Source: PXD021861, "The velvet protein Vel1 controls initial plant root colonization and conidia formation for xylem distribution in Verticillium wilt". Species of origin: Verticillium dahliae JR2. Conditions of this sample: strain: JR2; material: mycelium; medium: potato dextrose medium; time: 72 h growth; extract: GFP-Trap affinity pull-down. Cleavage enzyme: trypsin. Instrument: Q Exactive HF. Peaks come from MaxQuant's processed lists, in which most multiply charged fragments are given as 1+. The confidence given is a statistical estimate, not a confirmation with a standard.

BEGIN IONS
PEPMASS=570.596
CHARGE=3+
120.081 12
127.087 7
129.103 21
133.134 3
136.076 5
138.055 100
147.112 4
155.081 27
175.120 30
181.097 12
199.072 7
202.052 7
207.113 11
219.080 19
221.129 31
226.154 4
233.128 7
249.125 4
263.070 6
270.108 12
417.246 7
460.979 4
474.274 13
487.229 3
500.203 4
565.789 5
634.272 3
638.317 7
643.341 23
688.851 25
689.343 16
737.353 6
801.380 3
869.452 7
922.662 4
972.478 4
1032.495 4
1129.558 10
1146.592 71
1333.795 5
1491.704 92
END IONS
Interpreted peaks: y1 175.120 | y3 417.246 | y5 643.341 | y9 1146.592 | y10++ 638.317 | y11++ 688.851 | y12 1491.704 | b2 219.080 | y7-NH3 869.452 | y9-NH3 1129.558 | y12-H2O++ 737.353 | b2-CH4SO 155.081 | b3-CH4SO 270.108 | int M[+15.9949]D 263.070 | immonium Y 136.076
Top candidate: AM[+15.9949]DTEPYSRPEIER - 99%
Modified residues: oxidation on M2
Elemental formula: C71H112N20O27S
Intensity explained: 54%
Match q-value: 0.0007
Residues whose order the peaks leave open: A1-M2, P6-R9, P10-E11, I12-E13